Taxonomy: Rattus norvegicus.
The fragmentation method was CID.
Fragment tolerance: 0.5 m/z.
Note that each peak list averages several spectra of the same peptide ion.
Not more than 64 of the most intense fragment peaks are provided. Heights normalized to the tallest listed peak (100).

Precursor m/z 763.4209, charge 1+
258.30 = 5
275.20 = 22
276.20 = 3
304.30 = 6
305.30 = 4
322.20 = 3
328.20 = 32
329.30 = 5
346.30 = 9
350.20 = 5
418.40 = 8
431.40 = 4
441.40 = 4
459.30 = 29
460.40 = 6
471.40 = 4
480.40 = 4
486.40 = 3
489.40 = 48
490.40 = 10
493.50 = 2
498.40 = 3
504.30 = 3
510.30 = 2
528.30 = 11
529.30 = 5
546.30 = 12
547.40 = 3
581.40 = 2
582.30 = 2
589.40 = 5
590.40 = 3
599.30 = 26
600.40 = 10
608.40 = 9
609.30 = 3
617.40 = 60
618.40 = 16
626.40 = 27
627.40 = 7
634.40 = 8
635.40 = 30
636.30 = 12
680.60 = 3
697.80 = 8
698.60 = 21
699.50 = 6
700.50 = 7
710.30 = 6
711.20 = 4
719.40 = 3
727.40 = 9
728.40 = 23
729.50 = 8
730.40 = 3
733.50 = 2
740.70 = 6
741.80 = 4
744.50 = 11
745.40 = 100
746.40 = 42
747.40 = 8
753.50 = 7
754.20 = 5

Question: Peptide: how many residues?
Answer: 7 residues.

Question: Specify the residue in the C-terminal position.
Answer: K = lysine.

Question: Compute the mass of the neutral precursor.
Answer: It is 762.414 Da, since (m/z − 1.00728) × 1 gives that value.

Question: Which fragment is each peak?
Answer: y_5+ (489.40); y_6+ (626.40); b_2+ (275.20); b_3+ (346.30); b_4+ (459.30); b_5+ (546.30); b_6+ (617.40); y_6-H2O+ (608.40); b_3-H2O+ (328.20); b_5-H2O+ (528.30); b_6-H2O+ (599.30); p-H2O+ (745.40); b_4+ M+1 (460.40); y_5+ M+1 (490.40); b_5-H2O+ M+1 (529.30); b_5+ M+1 (547.40); b_6-H2O+ M+1 (600.40); y_6-H2O+ M+1 (609.30); b_6+ M+1 (618.40); y_6+ M+1 (627.40)

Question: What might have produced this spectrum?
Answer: HHAISAK 0.99

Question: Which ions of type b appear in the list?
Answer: b2, b3, b4, b5 and b6.

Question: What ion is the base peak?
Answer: It is p-H2O+ at m/z 745.40: the whole peptide after loss of water.

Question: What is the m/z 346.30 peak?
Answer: The signal at m/z 346.30 is annotated b_3+: the first 3 residues (HHA), charge 1+.